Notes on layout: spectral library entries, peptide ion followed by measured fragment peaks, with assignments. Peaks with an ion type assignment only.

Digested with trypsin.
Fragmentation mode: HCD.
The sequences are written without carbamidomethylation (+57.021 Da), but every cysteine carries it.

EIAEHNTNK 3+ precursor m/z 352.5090
86.097 [999] [imm(L/I)]
84.082 [598] [imm(K-NH3)]
129.103 [594] [y1-H2O]
84.045 [574] [imm(E-H2O)]
110.072 [543] [imm(H)]
102.056 [329] [a1]
407.197 [316] [y7^2]
307.157 [304] [y5^2]
173.092 [220] [y3-NH3^2]
147.113 [182] [y1]
362.673 [177] [y6-H2O^2]
215.139 [171] [a2]
476.247 [163] [y4]
130.086 [162] [y1-NH3]
613.304 [151] [y5]
252.109 [119] [int HN]
201.087 [115] [int AE]
74.061 [87] [y1^2]
338.146 [85] [int AEH]
320.134 [80] [int AEH-H2O]
362.203 [69] [y3]
225.124 [67] [b2-H2O]
458.235 [57] [y4-H2O]
298.644 [49] [y5-NH3^2]
87.056 [45] [imm(N)]
216.098 [42] [int NT]
Probability correct: 99%

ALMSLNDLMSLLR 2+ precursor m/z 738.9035
157.134 [999] [a2]
185.129 [959] [b2]
1161.627 [903] [y10]
961.515 [884] [y8]
104.053 [800] [imm(M)]
175.119 [462] [y1]
732.449 [425] [y6]
619.361 [415] [y5]
201.124 [398] [int SL]
173.128 [351] [int SL-CO]
1075.596 [326] [y9 13C]
1074.600 [320] [y9]
1292.648 [281] [y11]
219.080 [270] [int MS]
847.469 [270] [y7]
488.318 [259] [y4]
227.176 [250] [int LL]
199.181 [235] [int LL-CO]
385.191 [198] [b4-H2O]
316.169 [193] [b3]
228.134 [184] [int LN]
229.120 [152] [int DL]
343.162 [138] [int LND]
288.202 [137] [y2]
191.084 [124] [int MS-CO]
Probability correct: 99%

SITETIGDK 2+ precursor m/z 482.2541
173.129 [999] [a2]
763.383 [287] [y7]
86.097 [274] [imm(L/I)]
319.161 [143] [y3]
201.124 [139] [b2]
533.294 [106] [y5]
231.098 [72] [int TE]
432.246 [64] [y4]
147.113 [59] [y1]
332.145 [53] [int TET]
129.102 [44] [y1-H2O]
662.337 [42] [y6]
314.135 [41] [int TET-H2O]
203.102 [38] [int TE-CO]
84.081 [35] [imm(K-NH3)]
262.140 [35] [y2]
74.061 [30] [imm(T)]
130.086 [27] [y1-NH3]
215.139 [21] [int IT]
745.375 [20] [y7-H2O]
187.145 [19] [int IT-CO]
387.189 [18] [int TIGD]
84.045 [17] [imm(E-H2O)]
473.250 [16] [precursor-H2O^2]
102.056 [12] [imm(E)]
213.087 [11] [int TE-H2O]
302.171 [10] [b3]
Probability correct: 99%

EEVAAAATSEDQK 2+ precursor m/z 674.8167
259.093 [999] [b2]
340.151 [545] [b3-H2O]
849.397 [540] [y8]
991.466 [506] [y10]
920.431 [478] [y9]
231.098 [451] [a2]
411.189 [384] [b4-H2O]
707.322 [367] [y6]
778.360 [360] [y7]
241.082 [296] [b2-H2O]
606.275 [252] [y5]
258.145 [230] [y2-NH3]
275.171 [211] [y2]
358.160 [194] [b3]
171.112 [157] [int VA]
129.102 [155] [y1-H2O]
102.056 [153] [a1]
257.161 [149] [y2-H2O]
390.197 [149] [y3]
429.198 [130] [b4]
1090.528 [128] [y11]
143.081 [127] [int AA]
519.241 [119] [y4]
242.150 [118] [int VAA]
482.224 [106] [b5-H2O]
147.112 [105] [y1]
115.087 [88] [int AA-CO]
130.086 [80] [y1-NH3]
143.117 [80] [int VA-CO]
760.341 [77] [y7-H2O]
214.118 [77] [int AAA]
689.312 [76] [y6-H2O]
553.260 [67] [b6-H2O]
501.229 [63] [y4-H2O]
Probability correct: 99%

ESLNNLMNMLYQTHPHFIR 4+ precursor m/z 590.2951
669.384 [999] [y5]
599.811 [370] [y9^2]
907.491 [255] [y7]
653.326 [217] [b6-H2O]
806.443 [202] [y6]
175.119 [195] [y1]
656.354 [171] [y10^2]
246.091 [168] [int MN]
1198.609 [154] [y9]
1035.548 [133] [y8]
779.397 [128] [y12^2 13C]
359.174 [126] [int NLM]
540.241 [126] [b5-H2O]
558.249 [111] [b5]
778.893 [105] [y12^2]
435.271 [101] [y3]
235.120 [100] [int HP]
292.130 [99] [int YQ]
509.769 [91] [y8-NH3^2]
218.096 [91] [int MN-CO]
572.333 [83] [y4]
229.093 [80] [int NN]
541.231 [80] [b5-NH3]
652.359 [78] [y5-NH3]
671.339 [77] [b6]
228.134 [76] [int LN]
721.867 [74] [y11^2]
403.724 [73] [y6^2]
342.179 [72] [int LNN]
217.137 [69] [int LM-CO]
454.249 [68] [y7^2]
288.203 [61] [y2]
239.114 [56] [int TH]
522.239 [51] [int NMLY]
312.156 [50] [b3-H2O]
1311.704 [47] [y10]
509.274 [47] [y8-H2O^2]
518.277 [47] [y8^2]
770.381 [46] [y12-NH3^2]
285.135 [43] [int HF]
200.140 [43] [int LN-CO]
199.072 [42] [b2-H2O]
245.132 [40] [int LM]
335.196 [39] [y5^2]
426.202 [39] [b4-H2O]
Probability correct: 99%

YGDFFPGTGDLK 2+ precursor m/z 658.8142
136.076 [999] [imm(Y)]
687.368 [791] [y7]
120.081 [730] [imm(F)]
336.119 [460] [b3]
428.178 [243] [int PGTGD]
147.113 [206] [y1]
129.102 [186] [y1-H2O]
260.197 [165] [y2]
834.436 [161] [y8]
455.194 [130] [a4]
221.092 [124] [b2]
130.087 [117] [y1-NH3]
235.108 [116] [int DF-CO]
410.170 [94] [int DFF]
320.123 [92] [int GDF]
590.318 [82] [y6]
669.361 [82] [y7-H2O]
267.150 [73] [int FF-CO]
483.187 [66] [b4]
193.097 [64] [a2]
295.144 [63] [int FF]
263.103 [59] [int DF]
1096.525 [58] [y10]
1153.561 [57] [y11]
541.263 [56] [int PGTGDL]
533.297 [53] [y5]
155.082 [53] [int PG]
Probability correct: 99%